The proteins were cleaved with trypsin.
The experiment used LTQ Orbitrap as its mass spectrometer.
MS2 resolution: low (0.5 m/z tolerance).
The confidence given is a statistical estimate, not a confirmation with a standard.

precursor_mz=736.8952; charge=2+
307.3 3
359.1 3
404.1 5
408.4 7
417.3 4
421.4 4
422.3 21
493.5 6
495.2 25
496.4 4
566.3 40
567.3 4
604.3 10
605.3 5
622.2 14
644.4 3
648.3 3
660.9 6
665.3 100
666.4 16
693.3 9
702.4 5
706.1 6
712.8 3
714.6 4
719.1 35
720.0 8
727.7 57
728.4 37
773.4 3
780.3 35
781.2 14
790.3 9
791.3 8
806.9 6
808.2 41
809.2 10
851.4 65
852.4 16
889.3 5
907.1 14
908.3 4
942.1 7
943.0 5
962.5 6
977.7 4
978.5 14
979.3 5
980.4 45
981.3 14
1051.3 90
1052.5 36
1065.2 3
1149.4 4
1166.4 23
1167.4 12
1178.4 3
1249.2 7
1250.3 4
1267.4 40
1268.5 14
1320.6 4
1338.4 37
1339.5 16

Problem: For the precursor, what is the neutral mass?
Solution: Mass (neutral) 1471.776 Da, computed as (m/z − 1.00728) × 2.

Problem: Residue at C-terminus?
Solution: That is arginine (R).

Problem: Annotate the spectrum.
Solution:
- 408.4: y3+ +LNR(+6.02)
- 495.2: y4+ +S
- 566.3: y5+ +A
- 665.3: y6+ +V
- 780.3: y7+ +D
- 851.4: y8+ +A
- 980.4: y9+ +E
- 1051.3: y10+ +A
- 1166.4: y11+ +D
- 1267.4: y12+ +T
- 1338.4: y13+ +A
- 307.3: b3+ +K(+6.02)AT
- 422.3: b4+ +D
- 622.2: b6+ +AE
- 693.3: b7+ +A
- 808.2: b8+ +D
- 907.1: b9+ +V
- 978.5: b10+ +A
- 1178.4: b12+ +SL
- 648.3: y6-NH3+
- 962.5: y9-H2O+
- 1149.4: y11-NH3+
- 1320.6: y13-H2O+
- 404.1: b4-H2O+
- 604.3: b6-H2O+
- 790.3: b8-H2O+
- 889.3: b9-H2O+
- 727.7: p-H2O++
- 496.4: y4+ iso1
- 567.3: y5+ iso1
- 666.4: y6+ iso1
- 781.2: y7+ iso1
- 809.2: b8+ iso1
- 852.4: y8+ iso1
- 979.3: b10+ iso1
- 981.3: y9+ iso1
- 1052.5: y10+ iso1
- 1167.4: y11+ iso1
- 1268.5: y12+ iso1
- 1339.5: y13+ iso1

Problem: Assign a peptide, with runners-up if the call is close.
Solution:
1) K(+6.02)ATDAEADVASLNR(+6.02): 0.99

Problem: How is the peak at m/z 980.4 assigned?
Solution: At m/z 980.4 the ion is y9+, which denotes the last 9 residues (EADVASLNR), charge 1+.

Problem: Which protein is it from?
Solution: Tropomyosin beta chain (Tpm2, P58774), residues 77 to 90 (other genes whose proteins hold it: 1).

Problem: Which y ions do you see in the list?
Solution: y3, y4, y5, y6, y7, y8, y9, y10, y11, y12 and y13.

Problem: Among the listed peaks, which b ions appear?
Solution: b3, b4, b6, b7, b8, b9, b10 and b12.